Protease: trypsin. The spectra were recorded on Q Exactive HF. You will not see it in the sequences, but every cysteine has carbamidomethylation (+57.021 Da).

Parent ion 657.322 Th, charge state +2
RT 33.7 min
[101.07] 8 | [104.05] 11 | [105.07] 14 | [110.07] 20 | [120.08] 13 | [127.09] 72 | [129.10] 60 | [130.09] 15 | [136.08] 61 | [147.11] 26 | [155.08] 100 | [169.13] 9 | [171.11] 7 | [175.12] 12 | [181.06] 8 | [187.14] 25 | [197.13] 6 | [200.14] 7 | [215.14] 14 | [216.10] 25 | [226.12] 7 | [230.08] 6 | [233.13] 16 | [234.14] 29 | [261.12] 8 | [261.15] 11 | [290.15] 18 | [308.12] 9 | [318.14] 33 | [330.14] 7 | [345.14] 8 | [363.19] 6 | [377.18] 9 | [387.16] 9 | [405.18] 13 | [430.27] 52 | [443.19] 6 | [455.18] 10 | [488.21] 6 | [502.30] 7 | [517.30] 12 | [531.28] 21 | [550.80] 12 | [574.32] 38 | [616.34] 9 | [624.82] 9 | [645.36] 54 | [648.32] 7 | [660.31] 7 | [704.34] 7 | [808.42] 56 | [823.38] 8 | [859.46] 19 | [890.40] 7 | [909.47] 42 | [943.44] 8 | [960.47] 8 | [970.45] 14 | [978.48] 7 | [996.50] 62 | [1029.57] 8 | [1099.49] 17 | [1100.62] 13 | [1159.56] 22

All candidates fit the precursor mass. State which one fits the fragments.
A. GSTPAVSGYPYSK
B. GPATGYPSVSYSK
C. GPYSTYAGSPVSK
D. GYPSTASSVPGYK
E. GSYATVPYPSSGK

The answer is GPYSTYAGSPVSK, option C.

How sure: very high, 99%
Explained peaks: 147.11 y1, 234.14 y2, 430.27 y4, 517.30 y5, 574.32 y6, 645.36 y7, 808.42 y8, 909.47 y9, 996.50 y10, 1159.56 y11, 155.08 b2, 318.14 b3, 405.18 b4, 129.10 y1-H2O, 130.09 y1-NH3, 978.48 y10-H2O, 387.16 b4-H2O, 488.21 b5-H2O, 127.09 a2, 290.15 a3, 377.18 a4, 169.13 int. PV-CO, 197.13 int. PV, 216.10 int. AGS, 233.13 int. PY-CO, 261.12 int. PY, 136.08 Imm-Y